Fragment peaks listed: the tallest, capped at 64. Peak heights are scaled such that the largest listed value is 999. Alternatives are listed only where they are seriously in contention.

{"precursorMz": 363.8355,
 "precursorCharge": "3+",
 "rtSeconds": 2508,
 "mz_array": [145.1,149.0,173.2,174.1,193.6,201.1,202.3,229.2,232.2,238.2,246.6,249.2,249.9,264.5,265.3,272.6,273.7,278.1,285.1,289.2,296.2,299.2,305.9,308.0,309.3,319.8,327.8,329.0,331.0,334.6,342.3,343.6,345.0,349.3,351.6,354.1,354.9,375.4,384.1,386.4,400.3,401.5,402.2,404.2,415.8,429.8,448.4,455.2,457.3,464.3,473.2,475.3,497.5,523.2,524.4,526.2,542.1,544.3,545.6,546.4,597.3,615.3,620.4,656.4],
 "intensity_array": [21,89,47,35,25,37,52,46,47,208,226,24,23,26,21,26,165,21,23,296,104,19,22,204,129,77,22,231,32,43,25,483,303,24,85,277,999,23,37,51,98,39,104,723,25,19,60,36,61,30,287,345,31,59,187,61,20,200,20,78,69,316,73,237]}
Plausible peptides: {"GSDAAAAAADGGR": "99%"}
Explained intensity: 47%; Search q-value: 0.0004; Precursor neutral mass: 1088.485 Da; Residues the ladder does not order: G1-S2, G11-R13
Peak labels:
ion	m/z
y4	404.2
b9^2	343.6
y5	475.3
b8	615.3
y8^2	345.0
y3	289.2
b6 or y11^2	473.2
y5^2	238.2
b8^2	308.0
b7	544.3
y6^2	273.7
b5	402.2
y10^2	415.8
b2	145.1

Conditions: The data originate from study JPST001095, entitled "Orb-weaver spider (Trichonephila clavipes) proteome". Species sampled: Trichonephila clavipes. Conditions of this sample: material: dragline silk. The digest was prepared with trypsin. Data were collected on LTQ Orbitrap. MS2 resolution: low (0.5 m/z tolerance).